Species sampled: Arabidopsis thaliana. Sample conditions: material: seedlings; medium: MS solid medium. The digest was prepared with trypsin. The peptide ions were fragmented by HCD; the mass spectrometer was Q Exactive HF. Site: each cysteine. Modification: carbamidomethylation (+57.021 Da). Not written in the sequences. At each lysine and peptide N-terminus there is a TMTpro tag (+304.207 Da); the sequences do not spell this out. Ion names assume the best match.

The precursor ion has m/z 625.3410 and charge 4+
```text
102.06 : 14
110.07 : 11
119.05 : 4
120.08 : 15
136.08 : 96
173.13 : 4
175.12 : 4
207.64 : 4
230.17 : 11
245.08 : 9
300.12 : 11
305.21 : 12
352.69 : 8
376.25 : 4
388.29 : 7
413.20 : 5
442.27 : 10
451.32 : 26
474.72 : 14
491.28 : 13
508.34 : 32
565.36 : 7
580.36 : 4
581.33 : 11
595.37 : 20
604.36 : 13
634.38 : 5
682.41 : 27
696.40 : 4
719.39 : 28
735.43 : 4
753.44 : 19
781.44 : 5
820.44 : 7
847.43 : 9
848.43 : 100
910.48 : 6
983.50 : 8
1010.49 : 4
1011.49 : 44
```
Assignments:
imm. E: 102.06
imm. H: 110.07
imm. F: 120.08
imm. Y: 136.08
whole tag: 305.21
b3(2+): 352.69
b1: 442.27
y1: 451.32
b5(2+): 474.72
y2: 580.36
b8-17(2+): 820.44
Candidate: HFDEDLYKDFEK - 90%
Monoisotopic mass: 2497.3311 Da
Intensity explained: 34%
Cleavages seen: 5 of 11
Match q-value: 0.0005
Observed mass: 2497.335 Da